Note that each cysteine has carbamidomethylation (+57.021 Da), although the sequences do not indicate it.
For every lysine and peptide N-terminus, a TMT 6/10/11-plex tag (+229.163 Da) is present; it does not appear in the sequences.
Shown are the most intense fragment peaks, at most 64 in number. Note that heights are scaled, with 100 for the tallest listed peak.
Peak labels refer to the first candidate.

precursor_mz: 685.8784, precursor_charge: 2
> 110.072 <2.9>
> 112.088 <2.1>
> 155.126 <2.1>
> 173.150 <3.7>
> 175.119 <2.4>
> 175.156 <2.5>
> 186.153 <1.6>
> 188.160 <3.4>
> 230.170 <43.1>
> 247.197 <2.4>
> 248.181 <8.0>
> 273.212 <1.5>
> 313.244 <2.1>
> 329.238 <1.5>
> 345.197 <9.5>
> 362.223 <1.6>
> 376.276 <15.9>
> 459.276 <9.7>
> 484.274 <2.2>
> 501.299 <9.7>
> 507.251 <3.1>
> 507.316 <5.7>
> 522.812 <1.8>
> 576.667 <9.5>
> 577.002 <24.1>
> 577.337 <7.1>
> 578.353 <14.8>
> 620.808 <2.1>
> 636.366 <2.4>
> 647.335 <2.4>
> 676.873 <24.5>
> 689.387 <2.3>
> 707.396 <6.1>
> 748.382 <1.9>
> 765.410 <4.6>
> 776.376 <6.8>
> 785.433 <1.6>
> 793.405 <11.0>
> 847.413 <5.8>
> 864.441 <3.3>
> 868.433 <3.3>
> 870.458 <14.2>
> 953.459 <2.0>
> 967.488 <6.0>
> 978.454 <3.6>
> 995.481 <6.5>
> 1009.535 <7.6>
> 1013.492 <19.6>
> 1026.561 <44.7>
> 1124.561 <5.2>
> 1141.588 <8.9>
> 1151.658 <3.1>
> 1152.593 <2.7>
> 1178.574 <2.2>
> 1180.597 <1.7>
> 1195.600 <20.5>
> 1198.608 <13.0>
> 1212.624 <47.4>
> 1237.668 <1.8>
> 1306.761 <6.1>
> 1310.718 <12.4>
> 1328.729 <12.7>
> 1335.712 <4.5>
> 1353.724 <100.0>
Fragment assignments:
ion	m/z
y6	1026.561
whole tag	230.170
precursor-H2O^2	676.873
y1	376.276
y3	578.353
y5	870.458
b4	793.405
b2	501.299
b1	345.197
y6-NH3	1009.535
b4-NH3	776.376
b6	995.481
y4	707.396
a6	967.488
b5-NH3	847.413
y2	507.316
a4	765.410
b6-NH3	978.454
b5	864.441
b3-NH3	647.335
a3	636.366
y4-H2O	689.387
b2-NH3	484.274
R-NH3 immonium	112.088
Likeliest peptide: DRYEAMK
Reliability: 99%
Modifications: only the fixed ones
Chemical formula: C54[13C]8H101N13[15N]2O17S
Calculated monoisotopic mass: 1369.7430 Da
Bond coverage: 6 of 6
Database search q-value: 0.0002
From protein: Probable malate:quinone oxidoreductase 2 (mqo2, P65424)
Protein positions: 130-136
Order not shown by the fragments: none

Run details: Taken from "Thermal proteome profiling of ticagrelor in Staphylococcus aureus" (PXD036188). In terms of species, the sample is from Staphylococcus aureus. Experimental condition: tmt mix: ticagrelor doses and temperatures (2D thermal proteome profiling). The digest was prepared with trypsin. Instrument of acquisition: Q Exactive.